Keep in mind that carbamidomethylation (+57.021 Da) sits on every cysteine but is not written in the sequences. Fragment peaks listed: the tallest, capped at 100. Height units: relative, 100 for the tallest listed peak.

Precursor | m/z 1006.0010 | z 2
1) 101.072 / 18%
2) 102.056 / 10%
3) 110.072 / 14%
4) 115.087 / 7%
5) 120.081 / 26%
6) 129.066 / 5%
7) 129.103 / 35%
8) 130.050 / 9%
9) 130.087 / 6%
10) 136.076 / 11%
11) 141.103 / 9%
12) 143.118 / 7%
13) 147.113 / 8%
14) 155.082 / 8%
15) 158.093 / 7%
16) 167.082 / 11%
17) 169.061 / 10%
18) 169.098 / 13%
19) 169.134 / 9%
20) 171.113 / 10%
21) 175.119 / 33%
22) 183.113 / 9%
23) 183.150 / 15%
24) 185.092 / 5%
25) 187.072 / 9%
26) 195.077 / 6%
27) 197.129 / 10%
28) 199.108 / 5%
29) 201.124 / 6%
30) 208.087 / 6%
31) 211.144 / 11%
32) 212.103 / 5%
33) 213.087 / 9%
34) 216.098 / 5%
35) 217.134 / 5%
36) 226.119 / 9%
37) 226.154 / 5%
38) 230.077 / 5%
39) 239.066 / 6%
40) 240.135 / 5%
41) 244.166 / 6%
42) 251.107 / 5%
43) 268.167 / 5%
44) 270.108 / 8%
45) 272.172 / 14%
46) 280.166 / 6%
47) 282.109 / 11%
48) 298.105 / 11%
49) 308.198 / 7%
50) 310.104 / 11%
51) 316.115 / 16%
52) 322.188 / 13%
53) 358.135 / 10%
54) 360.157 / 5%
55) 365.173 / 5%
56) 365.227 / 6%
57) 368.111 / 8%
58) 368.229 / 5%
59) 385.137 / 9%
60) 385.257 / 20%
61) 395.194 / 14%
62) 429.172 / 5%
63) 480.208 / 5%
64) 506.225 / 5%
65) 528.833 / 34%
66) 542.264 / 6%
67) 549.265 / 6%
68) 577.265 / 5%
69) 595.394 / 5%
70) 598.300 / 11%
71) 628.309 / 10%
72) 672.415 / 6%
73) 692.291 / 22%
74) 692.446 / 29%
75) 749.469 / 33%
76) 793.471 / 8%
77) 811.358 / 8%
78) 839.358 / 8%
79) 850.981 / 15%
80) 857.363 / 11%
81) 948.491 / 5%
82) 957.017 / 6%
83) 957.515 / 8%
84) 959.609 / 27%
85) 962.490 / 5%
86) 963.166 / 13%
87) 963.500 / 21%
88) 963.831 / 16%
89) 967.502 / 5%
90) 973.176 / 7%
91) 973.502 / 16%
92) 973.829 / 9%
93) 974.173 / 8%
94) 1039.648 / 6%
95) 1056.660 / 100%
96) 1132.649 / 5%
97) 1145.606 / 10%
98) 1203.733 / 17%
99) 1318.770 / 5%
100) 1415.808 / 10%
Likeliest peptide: EGEIS[Phospho]PDFPPLGPPLPLR (prob. 0.99)
PTMs: phosphorylation on S5
Formula: C90H140N21O29P
Precursor mass error: +0.5 ppm
Intensity explained: 39%
Backbone bonds with an ion: 11 of 17
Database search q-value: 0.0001
Taxon: Neurospora crassa
Ions assigned: 175.119 (y1); 385.257 (y3); 595.394 (y5); 692.446 (y6); 749.469 (y7); 959.609 (y9); 1056.660 (y10); 528.833 (y10++); 1203.733 (y11); 1415.808 (y13); 187.072 (b2); 316.115 (b3); 158.093 (y1-NH3); 368.229 (y3-NH3); 169.061 (b2-H2O); 298.105 (b3-H2O); 857.363 (b8-H3PO4); 102.056 (a1); 957.017 (precursor-H3PO4++); 268.167 (int(PLG)); 308.198 (int(PPL)); 360.157 (int(PDF)); 120.081 (Imm-F); 957.515 (precursor-H3PO4++ M+1)

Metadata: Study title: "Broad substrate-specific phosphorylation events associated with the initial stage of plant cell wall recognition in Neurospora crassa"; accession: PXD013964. The sample was taken from Neurospora crassa. Conditions of this sample: strain: FGSC 2489; genotype: wild type; medium: Vogel's salts, pre-grown on 2% sucrose; treatment: cellobiose; dose: 0.5%; time: 2 minute; extract: IMAC phosphopeptide enrichment. Proteolysis: trypsin. The mass spectrometer was Q Exactive.